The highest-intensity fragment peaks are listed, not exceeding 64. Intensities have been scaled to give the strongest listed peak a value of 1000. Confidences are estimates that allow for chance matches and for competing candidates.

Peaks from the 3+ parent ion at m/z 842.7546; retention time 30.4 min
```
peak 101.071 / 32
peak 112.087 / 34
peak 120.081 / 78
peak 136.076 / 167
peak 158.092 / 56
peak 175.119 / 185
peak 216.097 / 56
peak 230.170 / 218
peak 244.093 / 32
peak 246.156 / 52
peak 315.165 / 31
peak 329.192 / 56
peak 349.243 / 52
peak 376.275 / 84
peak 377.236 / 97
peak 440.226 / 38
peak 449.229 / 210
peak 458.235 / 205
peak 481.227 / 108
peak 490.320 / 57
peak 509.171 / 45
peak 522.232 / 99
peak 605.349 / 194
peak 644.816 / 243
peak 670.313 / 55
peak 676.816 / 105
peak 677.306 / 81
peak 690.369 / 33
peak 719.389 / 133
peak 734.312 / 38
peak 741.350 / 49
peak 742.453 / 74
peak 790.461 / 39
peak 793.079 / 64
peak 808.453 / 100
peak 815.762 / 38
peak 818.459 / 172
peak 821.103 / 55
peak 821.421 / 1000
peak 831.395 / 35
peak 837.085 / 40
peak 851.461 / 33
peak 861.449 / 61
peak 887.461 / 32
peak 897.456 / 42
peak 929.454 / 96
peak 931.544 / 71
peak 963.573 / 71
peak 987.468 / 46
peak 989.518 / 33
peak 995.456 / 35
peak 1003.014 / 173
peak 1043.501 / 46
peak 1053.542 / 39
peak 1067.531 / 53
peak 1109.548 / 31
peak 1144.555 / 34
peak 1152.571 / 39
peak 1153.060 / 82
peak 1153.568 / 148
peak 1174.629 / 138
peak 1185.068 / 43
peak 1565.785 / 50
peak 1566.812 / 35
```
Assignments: y1 +R at 175.119; y2 +A at 246.156; y4 +EM[Oxidation] at 522.232; y6 +PD at 734.312; y8(2+) +RA at 481.227; y11(2+) +YID at 676.816; b1 +[TMT6plex]-F at 377.236; b2 +L at 490.320; b3 +D at 605.349; b4 +N at 719.389; b5 +V at 818.459; b6 +L at 931.544; b8 +QD at 1174.629; b11 +YID at 1565.785; b12(2+) +R at 861.449; b15(2+) +APD at 1003.014; b16(2+) +E at 1067.531; y1-NH3 at 158.092; y3-CH4SO at 329.192; y4-CH4SO at 458.235; y6-CH4SO at 670.313; y7-CH4SO at 741.350; y8-CH4SO at 897.456; y8-CH4SO(2+) at 449.229; y11-CH4SO(2+) at 644.816; a1 at 349.243; a5 at 790.461; parent-CH4SO(3+) at 821.421; parent-NH3(3+) at 837.085; internal DRAP at 440.226; Imm-Q at 101.071; Imm-R-NH3 at 112.087; Imm-F at 120.081; Imm-Y at 136.076; tag ion at 230.170
Best candidate: [TMT6plex]-FLDNVLQDYIDRAPDEM[Oxidation]AR (99%)
Mods: a TMT 6/10/11-plex tag on the N-terminus and oxidation on M17
Calculated mass: 2525.2423 Da
Precursor mass error: -0.1 ppm
Share of listed intensity explained: 74%
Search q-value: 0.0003

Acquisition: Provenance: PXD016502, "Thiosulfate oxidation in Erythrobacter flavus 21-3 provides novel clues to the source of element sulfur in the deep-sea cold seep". In terms of species, the sample is from Qipengyuania flava. Digestion enzyme: trypsin. MS instrument: Q Exactive Plus | fragmentation: HCD.